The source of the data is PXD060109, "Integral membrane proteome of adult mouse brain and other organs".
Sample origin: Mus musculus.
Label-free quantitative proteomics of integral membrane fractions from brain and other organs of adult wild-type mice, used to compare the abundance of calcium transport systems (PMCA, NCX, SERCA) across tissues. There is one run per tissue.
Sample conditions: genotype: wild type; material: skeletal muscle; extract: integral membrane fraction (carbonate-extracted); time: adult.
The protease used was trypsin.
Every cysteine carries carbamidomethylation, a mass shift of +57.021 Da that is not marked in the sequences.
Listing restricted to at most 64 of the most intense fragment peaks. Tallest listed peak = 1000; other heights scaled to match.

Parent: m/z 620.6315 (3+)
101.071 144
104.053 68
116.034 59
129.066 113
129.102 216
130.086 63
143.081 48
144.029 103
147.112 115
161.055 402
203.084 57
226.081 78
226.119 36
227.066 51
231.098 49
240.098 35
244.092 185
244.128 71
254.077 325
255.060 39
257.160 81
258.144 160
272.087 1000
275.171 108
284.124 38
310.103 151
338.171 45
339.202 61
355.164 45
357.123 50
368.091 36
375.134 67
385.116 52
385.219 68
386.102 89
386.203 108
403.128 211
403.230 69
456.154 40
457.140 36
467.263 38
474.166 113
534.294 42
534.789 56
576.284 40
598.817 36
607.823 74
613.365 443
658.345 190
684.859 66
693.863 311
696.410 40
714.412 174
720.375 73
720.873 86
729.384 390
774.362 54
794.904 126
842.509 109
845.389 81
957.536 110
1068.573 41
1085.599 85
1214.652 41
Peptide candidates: {"(fo)-DQMAATEQDKTPLQQK": 0.60}
Measured neutral mass: 1858.873 Da
Fragment assignments: Q immonium = 101.071 | M immonium = 104.053 | a1 = 116.034 | y1-H2O = 129.102 | y1-NH3 = 130.086 | int. AA = 143.081 | b1 = 144.029 | y1 = 147.112 | int. MA = 203.084 | int. TE = 231.098 | a2 = 244.092 | int. DK = 244.128 | b2-H2O = 254.077 | b2-NH3 = 255.060 | y2-H2O = 257.160 | y2-NH3 = 258.144 | b2 = 272.087 | y2 = 275.171 | int. PLQ = 339.202 | a3 = 375.134 | b3-H2O = 385.116 | y3-H2O = 385.219 | b3-NH3 = 386.102 | y3-NH3 = 386.203 | b3 = 403.128 | y3 = 403.230 | b4-H2O = 456.154 | b4-NH3 = 457.140 | int. PLQQ = 467.263 | b4 = 474.166 | y9-H2O++ = 534.294 | y9-NH3++ = 534.789 | y10-H2O++ = 598.817 | y10++ = 607.823 | y5 = 613.365 | y11++ = 658.345 | y12-H2O++ = 684.859 | y12++ = 693.863 | y6-H2O = 696.410 | y6 = 714.412 | y13-H2O++ = 720.375 | y13-NH3++ = 720.873 | y13++ = 729.384 | y14++ = 794.904 | y7 = 842.509 | y8 = 957.536 | y9-NH3 = 1068.573 | y9 = 1085.599